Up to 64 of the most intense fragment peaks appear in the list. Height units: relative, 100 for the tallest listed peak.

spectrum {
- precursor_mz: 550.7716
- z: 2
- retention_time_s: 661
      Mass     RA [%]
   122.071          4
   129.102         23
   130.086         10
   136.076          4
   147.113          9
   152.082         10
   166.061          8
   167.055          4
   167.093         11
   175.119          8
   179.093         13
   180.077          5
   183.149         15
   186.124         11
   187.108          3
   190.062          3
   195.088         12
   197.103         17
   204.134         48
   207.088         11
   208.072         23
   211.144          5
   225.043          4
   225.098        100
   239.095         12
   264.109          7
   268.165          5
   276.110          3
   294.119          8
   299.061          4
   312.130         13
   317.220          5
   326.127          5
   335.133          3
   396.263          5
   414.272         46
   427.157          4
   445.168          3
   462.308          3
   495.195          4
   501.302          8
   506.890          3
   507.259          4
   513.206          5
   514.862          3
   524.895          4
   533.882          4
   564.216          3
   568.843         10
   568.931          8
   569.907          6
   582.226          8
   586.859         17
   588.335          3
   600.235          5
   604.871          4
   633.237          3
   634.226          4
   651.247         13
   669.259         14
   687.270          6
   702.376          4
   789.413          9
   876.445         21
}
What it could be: {"SHSSNSSPIGK": "99%"}
Chemical formula: C44H73N15O18
Theoretical neutral mass: 1099.5258 Da
Bond coverage: 10 of 10
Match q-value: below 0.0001
Source protein: Telomere-associated protein RIF1 (RIF1, Q5UIP0)
Protein positions: 2228-2238
Measured neutral mass: 1099.529 Da
Stretches of unproven order: none
Ions assigned:
147.113 → y1
204.134 → y2
317.220 → y3
414.272 → y4
501.302 → y5
588.335 → y6
702.376 → y7
789.413 → y8
876.445 → y9
507.259 → y10^2+
225.098 → b2
312.130 → b3
513.206 → b5
600.235 → b6
687.270 → b7
129.102 → y1-H2O
130.086 → y1-NH3
186.124 → y2-H2O
187.108 → y2-NH3
396.263 → y4-H2O
207.088 → b2-H2O
294.119 → b3-H2O
495.195 → b5-H2O
582.226 → b6-H2O
669.259 → b7-H2O
335.133 → b7-H2O^2+
197.103 → a2
183.149 → int PI-CO
211.144 → int PI
268.165 → int PIG

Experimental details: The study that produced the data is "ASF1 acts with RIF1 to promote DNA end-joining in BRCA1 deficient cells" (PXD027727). Material from Homo sapiens was analysed. Digestion protease: trypsin. Instrument used: Q Exactive HF. Fragmentation used: HCD.